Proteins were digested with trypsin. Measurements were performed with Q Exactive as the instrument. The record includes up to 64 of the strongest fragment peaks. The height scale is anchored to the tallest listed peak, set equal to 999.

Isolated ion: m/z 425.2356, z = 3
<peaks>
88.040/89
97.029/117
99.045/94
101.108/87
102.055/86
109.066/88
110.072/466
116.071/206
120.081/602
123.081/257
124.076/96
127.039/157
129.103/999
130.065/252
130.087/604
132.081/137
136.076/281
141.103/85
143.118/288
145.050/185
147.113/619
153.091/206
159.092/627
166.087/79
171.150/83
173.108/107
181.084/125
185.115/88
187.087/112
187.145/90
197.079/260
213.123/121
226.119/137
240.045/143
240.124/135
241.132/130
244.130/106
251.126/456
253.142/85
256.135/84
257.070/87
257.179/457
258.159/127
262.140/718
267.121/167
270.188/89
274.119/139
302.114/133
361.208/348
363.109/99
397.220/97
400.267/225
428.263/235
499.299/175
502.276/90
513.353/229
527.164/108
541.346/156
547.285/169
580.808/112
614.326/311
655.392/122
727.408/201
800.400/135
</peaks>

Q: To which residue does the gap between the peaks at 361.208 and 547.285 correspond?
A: Gap of 186.077 observed, consistent with residue mass 186.079 for tryptophan (W).

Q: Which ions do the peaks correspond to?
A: 147.113 y1 | 262.140 y2 | 361.208 y3 | 547.285 y4 | 580.808 y10++ | 428.263 b4 | 541.346 b5 | 727.408 b7 | 129.103 y1-H2O | 130.087 y1-NH3 | 244.130 y2-H2O | 187.145 a2 | 400.267 a4 | 513.353 a5 | 88.040 immonium D | 101.108 immonium K | 159.092 immonium W

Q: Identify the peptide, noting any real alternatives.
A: LTRGLADWVDK
Chance of being right: 99%

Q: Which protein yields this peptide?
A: Uncharacterized protein (NITMOv2_3123, A0A0K2GFZ0), residues 223 to 233.

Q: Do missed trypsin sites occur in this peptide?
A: 1: after R3.